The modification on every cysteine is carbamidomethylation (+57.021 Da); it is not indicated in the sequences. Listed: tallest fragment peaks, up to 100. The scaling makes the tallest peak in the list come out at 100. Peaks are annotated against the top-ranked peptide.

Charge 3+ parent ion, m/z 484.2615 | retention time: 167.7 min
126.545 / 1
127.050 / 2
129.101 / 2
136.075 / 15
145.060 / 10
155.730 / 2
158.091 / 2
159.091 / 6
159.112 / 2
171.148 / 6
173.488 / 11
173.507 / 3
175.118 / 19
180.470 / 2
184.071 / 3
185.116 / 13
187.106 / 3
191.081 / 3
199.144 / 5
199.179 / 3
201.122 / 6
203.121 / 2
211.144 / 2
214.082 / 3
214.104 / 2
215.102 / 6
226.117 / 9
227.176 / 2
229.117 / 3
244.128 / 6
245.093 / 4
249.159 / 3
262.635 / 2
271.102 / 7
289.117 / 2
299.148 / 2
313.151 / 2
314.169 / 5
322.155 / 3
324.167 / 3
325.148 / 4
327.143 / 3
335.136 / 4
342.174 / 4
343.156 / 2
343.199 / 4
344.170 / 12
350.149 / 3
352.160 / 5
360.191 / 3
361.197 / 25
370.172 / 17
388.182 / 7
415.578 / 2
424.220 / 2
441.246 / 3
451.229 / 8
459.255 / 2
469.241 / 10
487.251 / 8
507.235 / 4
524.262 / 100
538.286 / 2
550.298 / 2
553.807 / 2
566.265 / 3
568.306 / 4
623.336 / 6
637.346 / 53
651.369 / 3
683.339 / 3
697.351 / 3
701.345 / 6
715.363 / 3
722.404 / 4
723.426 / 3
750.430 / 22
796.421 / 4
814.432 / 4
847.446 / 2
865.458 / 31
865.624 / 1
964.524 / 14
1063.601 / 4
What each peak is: 127.05 -> b2-18; 136.08 -> imm Y; 145.06 -> b2; 158.09 -> y1-17; 159.09 -> imm W; 159.11 -> SV-28 internal; 171.15 -> VV-28 internal; 175.12 -> y1; 184.07 -> b3-18; 187.11 -> SV internal; 199.14 -> VV internal; 199.18 -> LL-28 internal; 201.12 -> DL-28 internal; 215.10 -> VD internal; 226.12 -> GSV-18 internal; 227.18 -> LL internal; 229.12 -> DL internal; 244.13 -> GSV internal; 262.64 -> y3^2; 271.10 -> b4-18; 289.12 -> b4; 314.17 -> VVD internal; 322.16 -> YW-28 internal; 343.20 -> GSVV internal; 344.17 -> y2-17; 350.15 -> YW internal; 360.19 -> a5; 361.20 -> y2; 370.17 -> b5-18; 388.18 -> b5; 459.26 -> a6; 469.24 -> b6-18; 487.25 -> b6; 507.24 -> y3-17; 524.26 -> y3; 568.31 -> b7-18; 637.35 -> y4; 683.34 -> b8-18; 701.35 -> b8; 750.43 -> y5; 796.42 -> b9-18; 814.43 -> b9; 847.45 -> y6-18; 865.46 -> y6; 964.52 -> y7; 1063.60 -> y8
Suggested sequence: GSGSVVVDLLYWR (confidence 99%)
Molecular formula: C67H103N17O19; Monoisotopic mass: 1449.7616 Da; Error: +0.7 ppm; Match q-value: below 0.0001; Organism: Mus musculus; Neutral mass: 1449.763 Da

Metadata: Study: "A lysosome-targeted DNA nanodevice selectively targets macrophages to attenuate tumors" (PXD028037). Sample organism: Mus musculus. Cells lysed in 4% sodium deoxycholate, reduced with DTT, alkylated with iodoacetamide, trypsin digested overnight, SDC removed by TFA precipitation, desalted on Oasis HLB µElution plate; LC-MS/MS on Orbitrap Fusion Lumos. Protease used: trypsin. Which instrument and fragmentation? Orbitrap Fusion Lumos and HCD.